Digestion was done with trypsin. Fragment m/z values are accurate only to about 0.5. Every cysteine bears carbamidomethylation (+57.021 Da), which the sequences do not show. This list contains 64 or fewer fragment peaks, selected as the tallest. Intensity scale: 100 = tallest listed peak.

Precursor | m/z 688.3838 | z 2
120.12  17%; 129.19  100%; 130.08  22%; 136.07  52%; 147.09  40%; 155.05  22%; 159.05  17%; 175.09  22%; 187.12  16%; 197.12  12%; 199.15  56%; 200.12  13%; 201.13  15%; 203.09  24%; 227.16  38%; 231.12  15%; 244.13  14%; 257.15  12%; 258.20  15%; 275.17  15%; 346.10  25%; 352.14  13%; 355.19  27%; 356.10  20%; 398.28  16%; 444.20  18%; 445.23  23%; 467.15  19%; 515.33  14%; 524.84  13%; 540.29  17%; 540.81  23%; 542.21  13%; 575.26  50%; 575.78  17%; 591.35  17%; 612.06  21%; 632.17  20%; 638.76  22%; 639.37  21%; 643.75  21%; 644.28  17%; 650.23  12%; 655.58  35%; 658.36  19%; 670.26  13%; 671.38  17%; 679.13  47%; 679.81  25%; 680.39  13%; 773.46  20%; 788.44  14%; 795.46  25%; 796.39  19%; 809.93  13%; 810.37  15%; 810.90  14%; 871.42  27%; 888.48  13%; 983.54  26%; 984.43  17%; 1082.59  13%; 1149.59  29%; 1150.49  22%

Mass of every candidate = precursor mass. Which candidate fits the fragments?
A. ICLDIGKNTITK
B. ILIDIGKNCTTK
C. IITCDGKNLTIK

C = IITCDGKNLTIK. Number of matched b and y ions: 2 for A, 5 for B and 10 for C.

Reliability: 99%
Fragment matches:
147.09  y1
773.46  y7
888.48  y8
524.84  y9^2+
1149.59  y10
227.16  b2
788.44  b7
129.19  y1-H2O
199.15  a2
575.26  y10^2+ or a5
679.13  precursor-H2O^2+
1150.49  y10 13C